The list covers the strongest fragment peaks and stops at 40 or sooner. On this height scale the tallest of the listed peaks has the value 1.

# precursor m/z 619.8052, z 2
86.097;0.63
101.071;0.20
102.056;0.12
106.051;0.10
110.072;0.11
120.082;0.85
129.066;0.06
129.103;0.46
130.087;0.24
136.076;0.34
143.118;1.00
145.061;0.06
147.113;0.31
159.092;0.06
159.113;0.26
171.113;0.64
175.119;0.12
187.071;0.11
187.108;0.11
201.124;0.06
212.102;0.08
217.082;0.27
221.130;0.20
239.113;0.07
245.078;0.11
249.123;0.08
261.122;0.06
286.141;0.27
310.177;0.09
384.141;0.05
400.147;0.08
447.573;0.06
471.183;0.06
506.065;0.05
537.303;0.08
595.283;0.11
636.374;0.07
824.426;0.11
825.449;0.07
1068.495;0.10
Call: VADEGMVNLYK
Match probability: 0.99
Chemical formula: C54H87N13O18S
Precursor error: -4.4 ppm
Matched intensity: 61%
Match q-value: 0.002
From protein: Dehydrogenase FUB6 (SMACR_08726, A0A8S8ZAX0)
Residues: 326-336
Precursor neutral mass: 1237.596 Da
Order not shown by the fragments: V1-A2, E4-M6, N8-L9
Annotation:
ion	m/z
imm(L/I)	86.097
imm(E)	102.056
y1-H2O+	129.103
y1-NH3+	130.087
imm(Y)	136.076
a2+	143.118
y1+	147.113
b2+	171.113
int(AD)	187.071
int(DE-CO)	217.082
int(DE)	245.078
b3+	286.141
y2+	310.177
y4+	537.303
y5+	636.374
y9+	1068.495

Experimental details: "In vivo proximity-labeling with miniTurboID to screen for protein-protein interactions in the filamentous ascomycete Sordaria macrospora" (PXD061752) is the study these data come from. The origin of the sample is Sordaria macrospora. Recorded for this sample: material: mycelium, biotin affinity-enriched proteins; medium: Biomalt maize medium. Enzyme: trypsin. Mass spectrometer used: Q Exactive HF. Processing: isotope clusters collapsed and converted to charge 1; other peaks left as measured.